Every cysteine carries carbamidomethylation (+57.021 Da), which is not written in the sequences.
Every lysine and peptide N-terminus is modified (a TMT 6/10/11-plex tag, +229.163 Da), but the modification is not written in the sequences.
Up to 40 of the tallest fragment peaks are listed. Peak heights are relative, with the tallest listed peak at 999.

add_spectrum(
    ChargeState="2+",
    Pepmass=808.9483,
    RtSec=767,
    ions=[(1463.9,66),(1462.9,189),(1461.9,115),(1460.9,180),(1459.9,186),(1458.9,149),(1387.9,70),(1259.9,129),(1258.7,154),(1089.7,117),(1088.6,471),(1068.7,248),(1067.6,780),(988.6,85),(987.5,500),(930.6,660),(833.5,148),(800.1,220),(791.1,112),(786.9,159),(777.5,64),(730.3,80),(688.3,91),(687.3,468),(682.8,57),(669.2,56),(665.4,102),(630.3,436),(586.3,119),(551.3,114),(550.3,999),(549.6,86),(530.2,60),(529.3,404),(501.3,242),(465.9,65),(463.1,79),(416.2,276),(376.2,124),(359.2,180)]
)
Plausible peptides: {"EGITGPPADSSK": 0.99}
Chemical formula: C64[13C]8H119N15[15N]2O24; Calculated monoisotopic mass: 1615.8823 Da; Precursor error: -0.2 ppm; Explained intensity: 82%; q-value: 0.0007; Measured neutral mass: 1615.882 Da
What each peak is: 550.3 = y3+ | 1067.6 = b9+ | 930.6 = y7+ | 987.5 = y8+ | 1088.6 = y9+ | 687.3 = b5+ | 630.3 = b4+ | 529.3 = b3+ | 416.2 = b2+ | 1068.7 = b9+ iso1 | 501.3 = a3+ | 800.1 = parent-H2O++ | 359.2 = b1+ | 1258.7 = y11+ | 833.5 = y6+ | 1259.9 = y11+ iso1 | 376.2 = y1+ | 1089.7 = y9+ iso1 | 551.3 = y3+ iso1 | 665.4 = y4+ | 688.3 = b5+ iso1 | 988.6 = y8+ iso1 | 463.1 = y2+ | 465.9 = y7++ | 530.2 = b3+ iso1 | 669.2 = b5-H2O+

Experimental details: The sample is from Homo sapiens. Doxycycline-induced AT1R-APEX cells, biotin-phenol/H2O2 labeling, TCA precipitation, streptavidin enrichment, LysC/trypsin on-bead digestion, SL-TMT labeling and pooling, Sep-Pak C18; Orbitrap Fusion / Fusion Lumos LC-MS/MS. Conditions of this sample: material: cells (streptavidin-enriched proximity-labeled proteins); genotype: doxycycline-inducible AT1R-APEX overexpression; extract: biotin-streptavidin enrichment; method: TMT multiplexed labeling, Orbitrap. The protease used was trypsin. MS/MS fragmentation: CID. MS2 resolution: low (0.5 m/z tolerance).